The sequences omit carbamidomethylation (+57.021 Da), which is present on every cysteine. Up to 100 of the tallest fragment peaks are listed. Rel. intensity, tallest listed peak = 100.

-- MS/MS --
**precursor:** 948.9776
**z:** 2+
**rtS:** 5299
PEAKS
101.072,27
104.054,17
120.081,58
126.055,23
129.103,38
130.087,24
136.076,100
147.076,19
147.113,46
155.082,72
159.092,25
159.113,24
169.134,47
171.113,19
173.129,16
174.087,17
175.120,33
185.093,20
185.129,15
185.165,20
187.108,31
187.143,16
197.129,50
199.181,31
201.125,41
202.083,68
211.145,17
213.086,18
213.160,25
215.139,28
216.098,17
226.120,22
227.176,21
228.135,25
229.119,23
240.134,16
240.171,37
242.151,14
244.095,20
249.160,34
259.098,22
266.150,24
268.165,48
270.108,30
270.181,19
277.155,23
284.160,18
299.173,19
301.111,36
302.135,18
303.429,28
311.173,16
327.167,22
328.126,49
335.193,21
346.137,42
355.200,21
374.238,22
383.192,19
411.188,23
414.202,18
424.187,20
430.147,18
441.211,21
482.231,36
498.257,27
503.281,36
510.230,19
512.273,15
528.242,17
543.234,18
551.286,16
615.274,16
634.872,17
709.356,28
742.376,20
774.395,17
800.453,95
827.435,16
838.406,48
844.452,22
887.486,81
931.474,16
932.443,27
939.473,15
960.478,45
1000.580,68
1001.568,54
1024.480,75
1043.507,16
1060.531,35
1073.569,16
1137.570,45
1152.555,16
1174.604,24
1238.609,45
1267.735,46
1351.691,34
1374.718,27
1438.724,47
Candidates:
1. NSGSLSLTLWENLM(ox)STK, probability 99%
Mods: oxidation on M14
Chemical formula: C81H133N21O29S
Theoretical neutral mass: 1895.9299 Da
Error: +5.7 ppm
Intensity explained: 27%
Backbone bonds with an ion: 12 of 16
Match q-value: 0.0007
From protein: Protein LEG1 homolog (Leg1, Q8C6C9)
Residues: 303-319
Protein's organism: Mus musculus
Order taken from the database: N1-S2, G3-S4, N12-L13, S15-T16
Peak assignments: 147.11 = y1 | 335.19 = y3 | 482.23 = y4 | 709.36 = y6 | 838.41 = y7 | 1024.48 = y8 | 1137.57 = y9 | 1238.61 = y10 | 1351.69 = y11 | 1438.72 = y12 | 202.08 = b2 | 346.14 = b4 | 129.10 = y1-H2O | 130.09 = y1-NH3 | 960.48 = y8-CH4SO | 1073.57 = y9-CH4SO | 328.13 = b4-H2O | 441.21 = b5-H2O | 528.24 = b6-H2O | 742.38 = b8-H2O | 174.09 = a2 | 104.05 = imm M | 159.09 = imm W

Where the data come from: Species listed for the study: Homo sapiens and Mus musculus. Cleavage enzyme: trypsin. Note that fragmentation was by HCD.